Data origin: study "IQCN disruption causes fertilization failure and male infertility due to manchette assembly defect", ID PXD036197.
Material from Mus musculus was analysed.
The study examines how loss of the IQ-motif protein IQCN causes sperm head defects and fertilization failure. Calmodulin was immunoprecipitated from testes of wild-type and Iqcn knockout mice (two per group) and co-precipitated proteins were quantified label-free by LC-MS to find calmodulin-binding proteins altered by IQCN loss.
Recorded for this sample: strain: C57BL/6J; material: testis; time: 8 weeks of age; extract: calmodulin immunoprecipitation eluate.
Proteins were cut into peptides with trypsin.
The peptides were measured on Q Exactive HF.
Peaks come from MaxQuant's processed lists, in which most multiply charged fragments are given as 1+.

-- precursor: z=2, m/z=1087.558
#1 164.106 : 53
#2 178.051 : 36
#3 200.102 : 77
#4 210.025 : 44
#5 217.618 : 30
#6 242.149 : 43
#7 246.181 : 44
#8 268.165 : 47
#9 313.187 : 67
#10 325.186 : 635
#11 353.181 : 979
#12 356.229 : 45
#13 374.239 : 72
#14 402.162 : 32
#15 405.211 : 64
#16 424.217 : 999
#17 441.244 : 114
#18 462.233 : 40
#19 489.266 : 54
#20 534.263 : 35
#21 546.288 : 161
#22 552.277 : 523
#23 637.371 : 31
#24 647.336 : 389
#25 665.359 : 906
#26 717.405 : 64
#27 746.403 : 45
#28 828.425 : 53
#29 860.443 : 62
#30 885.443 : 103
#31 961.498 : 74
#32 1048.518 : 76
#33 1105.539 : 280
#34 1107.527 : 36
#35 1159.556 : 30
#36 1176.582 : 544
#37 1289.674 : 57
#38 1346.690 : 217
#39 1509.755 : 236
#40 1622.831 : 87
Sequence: [Gln->pyro-Glu]-QAGIAQLYGIAGSTNVTGDQVK
Estimated confidence: confident
Elemental formula: C94H152N26O33
Monoisotopic mass: 2173.1015 Da
Cleavages seen: 17 of 21
Protein match: Fructose-1,6-bisphosphatase 1 (Fbp1, Q9QXD6)
Location: 51-72
Organism: Mus musculus
Explained peaks: 200.102 [internal-AQ] | 242.149 [internal-QL] | 246.181 [y2] | 313.187 [internal-IAQ] | 325.186 [a4] | 353.181 [b4] | 356.229 [y3-H2O] | 374.239 [y3] | 402.162 [internal-TGDQ] | 405.211 [internal-QLY] | 424.217 [b5] | 462.233 [internal-QLYG] | 489.266 [y4] | 534.263 [b6-H2O] | 546.288 [y5] | 552.277 [b6] | 647.336 [y6] | 665.359 [b7] | 746.403 [y7] | 828.425 [b8] | 860.443 [y8] | 885.443 [b9] | 961.498 [y9] | 1048.518 [y10] | 1105.539 [y11] | 1159.556 [y12-NH3] | 1176.582 [y12] | 1289.674 [y13] | 1346.690 [y14] | 1509.755 [y15] | 1622.831 [y16]